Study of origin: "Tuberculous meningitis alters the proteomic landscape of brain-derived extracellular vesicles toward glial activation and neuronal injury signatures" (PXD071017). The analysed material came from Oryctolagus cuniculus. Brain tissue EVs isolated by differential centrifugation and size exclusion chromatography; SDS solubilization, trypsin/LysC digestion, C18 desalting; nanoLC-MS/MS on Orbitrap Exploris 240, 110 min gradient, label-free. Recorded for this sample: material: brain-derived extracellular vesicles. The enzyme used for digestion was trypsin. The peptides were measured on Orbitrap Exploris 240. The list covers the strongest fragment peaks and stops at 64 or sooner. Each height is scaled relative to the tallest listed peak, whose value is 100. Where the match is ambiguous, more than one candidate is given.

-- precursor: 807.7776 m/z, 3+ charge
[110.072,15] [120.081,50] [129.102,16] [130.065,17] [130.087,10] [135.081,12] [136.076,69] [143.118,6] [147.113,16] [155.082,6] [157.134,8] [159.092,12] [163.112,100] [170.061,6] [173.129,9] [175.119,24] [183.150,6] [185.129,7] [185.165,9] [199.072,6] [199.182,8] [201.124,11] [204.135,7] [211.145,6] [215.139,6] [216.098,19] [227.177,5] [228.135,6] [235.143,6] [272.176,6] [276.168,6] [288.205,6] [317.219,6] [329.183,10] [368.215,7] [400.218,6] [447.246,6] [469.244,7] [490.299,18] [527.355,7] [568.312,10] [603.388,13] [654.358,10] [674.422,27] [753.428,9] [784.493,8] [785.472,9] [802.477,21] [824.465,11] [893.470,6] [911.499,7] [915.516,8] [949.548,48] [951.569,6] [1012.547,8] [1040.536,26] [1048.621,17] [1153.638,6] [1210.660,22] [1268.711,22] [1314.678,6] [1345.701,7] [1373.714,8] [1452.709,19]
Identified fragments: 175.119 is y1; 276.168 is y2; 490.299 is y4; 603.388 is y5; 674.422 is y6; 802.477 is y7; 949.548 is y8; 1048.621 is y9; 1268.711 is y11; 654.358 is b6; 753.428 is b7; 824.465 is b8; 911.499 is b9; 1040.536 is b10; 1153.638 is b11; 1210.660 is b12; 1373.714 is b13; 368.215 is b7-H2O++; 447.246 is b9-H2O++; 568.312 is b11-H2O++; 1012.547 is a10; 157.134 is internal AI-CO; 173.129 is internal TV-CO; 185.129 is internal AI; 201.124 is internal TV; 215.139 is internal IT; 120.081 is imm. F; 136.076 is imm. Y
Sequence: LRDPATVASELGYVFQAITLTR, 99%
Elemental formula: C109H177N29O33
Precursor error: +1.9 ppm
Taxon: Oryctolagus cuniculus
Order not fixed by the main ion series: L1-T6, T19-L20